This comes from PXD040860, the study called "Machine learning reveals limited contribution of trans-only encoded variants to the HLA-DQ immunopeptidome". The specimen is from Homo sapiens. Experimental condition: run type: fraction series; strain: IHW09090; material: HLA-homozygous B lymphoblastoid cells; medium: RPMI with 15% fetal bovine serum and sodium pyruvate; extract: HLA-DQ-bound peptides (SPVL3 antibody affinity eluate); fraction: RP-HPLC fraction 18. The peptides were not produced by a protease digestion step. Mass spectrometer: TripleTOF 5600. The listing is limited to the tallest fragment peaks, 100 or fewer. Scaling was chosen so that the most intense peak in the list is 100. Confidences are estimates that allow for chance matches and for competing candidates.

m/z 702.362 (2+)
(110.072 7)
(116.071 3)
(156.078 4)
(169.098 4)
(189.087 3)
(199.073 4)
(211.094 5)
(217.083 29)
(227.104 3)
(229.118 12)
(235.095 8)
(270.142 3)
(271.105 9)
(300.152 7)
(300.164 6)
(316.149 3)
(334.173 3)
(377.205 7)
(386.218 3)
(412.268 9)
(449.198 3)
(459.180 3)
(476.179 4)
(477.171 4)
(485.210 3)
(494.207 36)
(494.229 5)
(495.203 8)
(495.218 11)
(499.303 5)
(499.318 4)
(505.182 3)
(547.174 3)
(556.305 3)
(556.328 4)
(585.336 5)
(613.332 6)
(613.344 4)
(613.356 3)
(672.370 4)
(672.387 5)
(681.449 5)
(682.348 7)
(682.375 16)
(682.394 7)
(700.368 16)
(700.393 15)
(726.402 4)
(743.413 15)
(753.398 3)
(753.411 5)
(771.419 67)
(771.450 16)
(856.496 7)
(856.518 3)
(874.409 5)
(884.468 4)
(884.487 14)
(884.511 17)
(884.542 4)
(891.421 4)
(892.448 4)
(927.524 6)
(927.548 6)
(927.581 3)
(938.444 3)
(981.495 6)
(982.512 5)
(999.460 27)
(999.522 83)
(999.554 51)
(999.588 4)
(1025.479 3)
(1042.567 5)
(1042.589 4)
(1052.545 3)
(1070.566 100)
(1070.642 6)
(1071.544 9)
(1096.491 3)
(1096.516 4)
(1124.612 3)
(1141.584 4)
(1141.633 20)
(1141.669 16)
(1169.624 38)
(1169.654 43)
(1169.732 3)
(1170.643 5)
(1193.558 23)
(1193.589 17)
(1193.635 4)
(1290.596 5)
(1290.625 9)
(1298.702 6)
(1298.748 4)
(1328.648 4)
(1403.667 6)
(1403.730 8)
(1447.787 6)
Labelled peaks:
217.083: y2-H2O
229.118: int. LD
235.095: y2
316.149: y3-H2O
377.205: b9-H2O(2+)
412.268: b4
499.303: b5
556.328: b6
613.344: b7
682.375: b8-H2O
700.368: b8
753.398: b9-H2O
771.419: b9
884.487: b10
981.495: b11-H2O
982.512: b11-NH3
999.522: b11
1042.567: a12
1052.545: b12-H2O
1070.566: b12
1141.633: a13
1169.624: b13
ID: RALASGGSALDAVES [confident, 99%]
Chemical formula: C57H98N18O23 | Calculated monoisotopic mass: 1402.7052 Da | Explained intensity: 44% | Bond coverage: 10 of 14 | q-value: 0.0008 | Measured neutral mass: 1402.709 Da | Order not shown by the fragments: R1-A4, E14-S15